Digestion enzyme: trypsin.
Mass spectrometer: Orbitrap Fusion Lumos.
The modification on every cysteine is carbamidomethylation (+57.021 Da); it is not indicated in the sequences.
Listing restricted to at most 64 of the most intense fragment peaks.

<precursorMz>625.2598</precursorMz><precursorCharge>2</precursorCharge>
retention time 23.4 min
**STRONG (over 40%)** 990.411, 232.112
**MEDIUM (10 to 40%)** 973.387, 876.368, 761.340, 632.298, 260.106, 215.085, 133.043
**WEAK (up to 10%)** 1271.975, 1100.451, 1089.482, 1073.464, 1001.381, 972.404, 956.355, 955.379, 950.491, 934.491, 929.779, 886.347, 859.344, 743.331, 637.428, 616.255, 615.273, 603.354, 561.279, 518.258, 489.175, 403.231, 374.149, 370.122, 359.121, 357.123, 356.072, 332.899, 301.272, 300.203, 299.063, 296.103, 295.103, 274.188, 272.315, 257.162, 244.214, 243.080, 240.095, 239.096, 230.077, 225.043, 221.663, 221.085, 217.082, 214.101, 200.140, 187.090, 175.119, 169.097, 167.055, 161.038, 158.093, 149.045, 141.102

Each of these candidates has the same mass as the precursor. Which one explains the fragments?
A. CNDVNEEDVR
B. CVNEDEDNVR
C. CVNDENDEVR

Answer: C
b and y ions matched to peaks: 6 for A, 8 for B and 12 for C.

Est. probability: 0.99
Identified fragments: 133.04 is a1; 158.09 is y1-NH3; 175.12 is y1; 230.08 is internal ND; 232.11 is a2; 257.16 is y2-NH3; 260.11 is b2; 274.19 is y2; 357.12 is b3-NH3; 359.12 is internal NDE; 374.15 is b3; 403.23 is y3; 489.18 is b4; 518.26 is y4; 615.27 is y5-NH3; 616.26 is p-H2O^2; 632.30 is y5; 743.33 is y6-H2O; 761.34 is y6; 859.34 is y7-NH3; 876.37 is y7; 972.40 is y8-H2O; 973.39 is y8-NH3; 990.41 is y8; 1089.48 is y9